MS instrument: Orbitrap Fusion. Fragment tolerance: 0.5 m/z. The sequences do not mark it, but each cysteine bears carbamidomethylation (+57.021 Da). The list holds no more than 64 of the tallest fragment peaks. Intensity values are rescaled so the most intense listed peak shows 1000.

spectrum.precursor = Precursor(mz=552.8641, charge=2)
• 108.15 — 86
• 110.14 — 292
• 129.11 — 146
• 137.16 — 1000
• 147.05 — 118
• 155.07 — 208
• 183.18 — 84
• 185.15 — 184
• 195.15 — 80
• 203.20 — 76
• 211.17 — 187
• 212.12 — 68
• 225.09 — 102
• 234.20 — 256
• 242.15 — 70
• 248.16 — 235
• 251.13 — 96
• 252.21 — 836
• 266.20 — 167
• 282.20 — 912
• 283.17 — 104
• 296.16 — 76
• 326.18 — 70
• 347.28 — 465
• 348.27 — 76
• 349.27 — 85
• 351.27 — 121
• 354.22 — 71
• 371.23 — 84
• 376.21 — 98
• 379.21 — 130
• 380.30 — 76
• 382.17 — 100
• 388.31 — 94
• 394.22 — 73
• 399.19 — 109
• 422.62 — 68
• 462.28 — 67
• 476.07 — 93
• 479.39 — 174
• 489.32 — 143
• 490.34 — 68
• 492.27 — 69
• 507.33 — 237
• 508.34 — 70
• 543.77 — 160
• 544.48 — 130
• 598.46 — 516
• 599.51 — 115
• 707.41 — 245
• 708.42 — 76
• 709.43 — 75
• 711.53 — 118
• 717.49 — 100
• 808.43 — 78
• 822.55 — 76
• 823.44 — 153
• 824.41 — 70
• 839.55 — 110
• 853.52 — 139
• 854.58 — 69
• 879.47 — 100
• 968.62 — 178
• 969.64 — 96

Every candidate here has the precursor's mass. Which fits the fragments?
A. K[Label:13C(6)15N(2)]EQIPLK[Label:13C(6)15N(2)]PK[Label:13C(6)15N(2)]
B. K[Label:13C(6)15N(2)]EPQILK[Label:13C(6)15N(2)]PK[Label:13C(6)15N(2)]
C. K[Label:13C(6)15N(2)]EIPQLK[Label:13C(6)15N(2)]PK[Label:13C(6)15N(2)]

Answer: A, K[Label:13C(6)15N(2)]EQIPLK[Label:13C(6)15N(2)]PK[Label:13C(6)15N(2)].

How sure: 0.99
Identified fragments:
* 137.16 = y(1)-H2O
* 155.07 = y(1)
* 234.20 = y(2)-H2O
* 248.16 = b(2)-H2O
* 251.13 = y(4)(2+)
* 252.21 = y(2)
* 266.20 = b(2)
* 376.21 = b(3)-H2O
* 388.31 = y(3)
* 394.22 = b(3)
* 476.07 = b(8)(2+) or y(8)-H2O(2+)
* 489.32 = b(4)-H2O
* 507.33 = b(4)
* 508.34 = b(4) 13C
* 543.77 = prec-H2O(2+)
* 598.46 = y(5)
* 599.51 = y(5) 13C
* 711.53 = y(6)
* 717.49 = b(6)
* 822.55 = y(7)-NH3
* 839.55 = y(7)
* 853.52 = b(7)
* 854.58 = b(7) 13C
* 968.62 = y(8)
* 969.64 = y(8) 13C